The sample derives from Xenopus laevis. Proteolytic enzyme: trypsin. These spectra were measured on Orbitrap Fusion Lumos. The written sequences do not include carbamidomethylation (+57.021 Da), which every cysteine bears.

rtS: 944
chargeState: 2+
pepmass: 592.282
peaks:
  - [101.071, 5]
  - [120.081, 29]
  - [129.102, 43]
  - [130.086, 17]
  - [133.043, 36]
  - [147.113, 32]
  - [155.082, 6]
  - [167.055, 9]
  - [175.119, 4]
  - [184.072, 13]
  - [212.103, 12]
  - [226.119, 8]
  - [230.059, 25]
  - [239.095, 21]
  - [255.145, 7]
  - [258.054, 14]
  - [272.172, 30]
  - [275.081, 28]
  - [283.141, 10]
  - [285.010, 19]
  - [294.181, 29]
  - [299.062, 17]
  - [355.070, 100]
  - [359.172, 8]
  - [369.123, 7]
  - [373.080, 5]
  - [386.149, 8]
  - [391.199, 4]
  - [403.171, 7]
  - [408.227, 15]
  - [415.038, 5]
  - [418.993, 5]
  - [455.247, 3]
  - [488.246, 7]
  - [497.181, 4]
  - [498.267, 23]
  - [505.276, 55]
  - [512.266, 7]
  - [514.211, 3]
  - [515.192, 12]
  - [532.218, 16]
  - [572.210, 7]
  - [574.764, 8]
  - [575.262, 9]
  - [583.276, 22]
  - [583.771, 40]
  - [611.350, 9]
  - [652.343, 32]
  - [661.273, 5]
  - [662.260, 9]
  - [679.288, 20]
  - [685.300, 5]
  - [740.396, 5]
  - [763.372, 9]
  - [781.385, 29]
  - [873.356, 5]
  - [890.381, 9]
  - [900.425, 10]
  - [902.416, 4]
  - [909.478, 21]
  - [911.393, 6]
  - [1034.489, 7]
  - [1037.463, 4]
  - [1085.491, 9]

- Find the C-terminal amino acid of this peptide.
  Residue: lysine (K).

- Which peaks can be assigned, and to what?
  147.113 → y1 +K
294.181 → y2 +F
408.227 → y3 +N
505.276 → y4 +P
652.343 → y5 +F
781.385 → y6 +E
391.199 → y6(2+)
909.478 → y7 +K
455.247 → y7(2+)
512.266 → y8(2+) +N
275.081 → b2 +CN
403.171 → b3 +K
532.218 → b4 +E
679.288 → b5 +F
890.381 → b7 +PN
1037.463 → b8 +F
129.102 → y1-H2O
130.086 → y1-NH3
488.246 → y4-NH3
763.372 → y6-H2O
258.054 → b2-NH3
386.149 → b3-NH3
514.211 → b4-H2O
515.192 → b4-NH3
661.273 → b5-H2O
662.260 → b5-NH3
873.356 → b7-NH3
133.043 → a1
583.276 → prec-H2O(2+)
583.771 → prec-NH3(2+)
212.103 → internal-PN
359.172 → internal-FPN
120.081 → imm F

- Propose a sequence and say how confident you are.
  CNKEFPNFK [near certain, 99%]